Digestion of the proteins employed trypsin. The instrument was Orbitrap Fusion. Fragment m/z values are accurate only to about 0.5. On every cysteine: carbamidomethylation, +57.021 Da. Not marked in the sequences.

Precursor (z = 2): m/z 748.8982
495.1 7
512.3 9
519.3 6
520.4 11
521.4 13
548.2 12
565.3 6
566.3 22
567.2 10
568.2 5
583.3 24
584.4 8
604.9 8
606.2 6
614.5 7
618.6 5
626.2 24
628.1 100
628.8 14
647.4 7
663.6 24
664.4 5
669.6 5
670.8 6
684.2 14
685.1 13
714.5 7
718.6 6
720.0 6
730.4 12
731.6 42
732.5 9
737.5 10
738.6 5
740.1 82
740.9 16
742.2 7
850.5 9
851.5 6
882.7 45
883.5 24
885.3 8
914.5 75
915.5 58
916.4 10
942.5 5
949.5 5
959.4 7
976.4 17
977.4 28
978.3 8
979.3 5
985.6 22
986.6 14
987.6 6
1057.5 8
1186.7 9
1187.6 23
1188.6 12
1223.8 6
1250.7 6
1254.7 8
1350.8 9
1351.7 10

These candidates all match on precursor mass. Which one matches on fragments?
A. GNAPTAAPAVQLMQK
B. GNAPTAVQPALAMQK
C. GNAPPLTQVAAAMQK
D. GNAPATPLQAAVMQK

Answer: A

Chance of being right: 99%
Peak assignments:
y12^2: 628.1
precursor-H2O^2: 740.1
y8: 914.5
y13^2: 663.6
b7: 583.3
y9: 985.6
b7-NH3: 566.3
y9+i: 986.6
b7-NH3+i: 567.2
b6: 512.3
b14: 1350.8
b10: 850.5
b7+i: 584.4
y12: 1254.7
y5: 647.4
b6-NH3: 495.1
y4: 519.3
b10+i: 851.5
b7-H2O: 565.3